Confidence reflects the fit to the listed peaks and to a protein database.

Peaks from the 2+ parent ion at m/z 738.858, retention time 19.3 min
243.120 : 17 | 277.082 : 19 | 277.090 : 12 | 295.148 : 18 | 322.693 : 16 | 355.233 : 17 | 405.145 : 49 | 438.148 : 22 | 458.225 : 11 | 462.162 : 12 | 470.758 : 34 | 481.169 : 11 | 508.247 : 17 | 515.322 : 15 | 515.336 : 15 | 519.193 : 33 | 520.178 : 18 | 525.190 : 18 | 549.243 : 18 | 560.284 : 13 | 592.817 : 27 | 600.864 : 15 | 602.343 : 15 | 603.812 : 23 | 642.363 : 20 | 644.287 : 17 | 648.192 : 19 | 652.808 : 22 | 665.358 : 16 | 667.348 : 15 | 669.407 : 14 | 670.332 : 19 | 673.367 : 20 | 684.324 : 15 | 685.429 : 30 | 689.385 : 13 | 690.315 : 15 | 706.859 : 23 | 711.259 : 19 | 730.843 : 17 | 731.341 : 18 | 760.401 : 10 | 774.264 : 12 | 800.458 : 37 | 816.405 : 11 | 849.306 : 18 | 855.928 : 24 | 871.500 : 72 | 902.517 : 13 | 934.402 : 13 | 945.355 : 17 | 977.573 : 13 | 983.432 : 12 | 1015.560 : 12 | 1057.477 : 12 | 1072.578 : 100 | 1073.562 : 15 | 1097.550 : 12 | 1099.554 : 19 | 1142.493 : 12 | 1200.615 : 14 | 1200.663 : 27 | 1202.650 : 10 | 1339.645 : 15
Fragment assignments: 515.336 [y4] | 685.429 [y6] | 800.458 [y7] | 871.500 [y8] | 1015.560 [y10] | 1072.578 [y11] | 1200.615 [y12] | 277.082 [b2] | 405.145 [b3] | 462.162 [b4] | 519.193 [b5] | 849.306 [b9] | 470.758 [y9-H2O^2] | 774.264 [b8-H2O] | 945.355 [b10-NH3] | 1057.477 [b11-H2O] | 706.859 [precursor-CH4SO^2] | 355.233 [internal-ILQ]
Sequence: M[+15.9949]EQGGSADGILQVR
Posterior probability: 99%
Other contenders: none close
PTMs: oxidation on M1
Elemental formula: C59H101N19O23S
Explained intensity: 41%
Cleavages seen: 9 of 13
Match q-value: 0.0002
Stretches of unproven order: M1-E2, L11-R14

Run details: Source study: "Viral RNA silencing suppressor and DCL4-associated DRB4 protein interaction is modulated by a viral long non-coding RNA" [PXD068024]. The sample is from Nicotiana benthamiana. The study searches for host protein partners of the beet necrotic yellow vein virus silencing suppressor p14 in Nicotiana benthamiana leaves. Partners were captured by anti-Flag immunoprecipitation of transiently expressed Flag-p14 (against untagged p14) and by TurboID proximity labelling of TurboID-EYFP-p14 (against TurboID-EYFP), three biological replicates per construct, followed by LC-MS/MS. Conditions of this sample: material: leaf; treatment: TurboID-EYFP-p14 (bait); extract: streptavidin enrichment of biotinylated proteins; dose: 200 µM biotin; time: 40 h post-infiltration plus 6 h biotin; method: timsTOF Pro 2, DDA. Proteins were digested with trypsin.